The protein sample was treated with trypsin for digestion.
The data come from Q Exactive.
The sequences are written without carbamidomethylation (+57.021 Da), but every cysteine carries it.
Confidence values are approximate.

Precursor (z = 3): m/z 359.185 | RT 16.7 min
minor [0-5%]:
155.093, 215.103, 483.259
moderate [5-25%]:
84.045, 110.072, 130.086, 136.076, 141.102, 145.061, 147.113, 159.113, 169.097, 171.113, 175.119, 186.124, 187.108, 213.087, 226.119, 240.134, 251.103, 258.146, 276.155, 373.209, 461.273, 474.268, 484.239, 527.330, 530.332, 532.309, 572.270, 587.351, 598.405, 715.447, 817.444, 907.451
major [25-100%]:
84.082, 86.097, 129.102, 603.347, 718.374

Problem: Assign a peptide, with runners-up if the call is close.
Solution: APDYKQPEK, confident, 99%

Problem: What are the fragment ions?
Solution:
84.082: Imm-K-NH3
129.102: y1-H2O
373.209: y3
147.113: y1
130.086: y1-NH3
907.451: y7
484.239: y4-NH3
141.102: a2
136.076: Imm-Y
169.097: b2
187.108: y3++
84.045: Imm-E-H2O
258.146: y2-H2O
276.155: y2
483.259: y4-H2O

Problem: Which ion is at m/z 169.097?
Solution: The peak at m/z 169.097 is assigned to b2, which represents the first 2 residues (AP), charge 1+.

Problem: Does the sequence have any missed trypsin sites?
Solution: Missed after K5; count 1.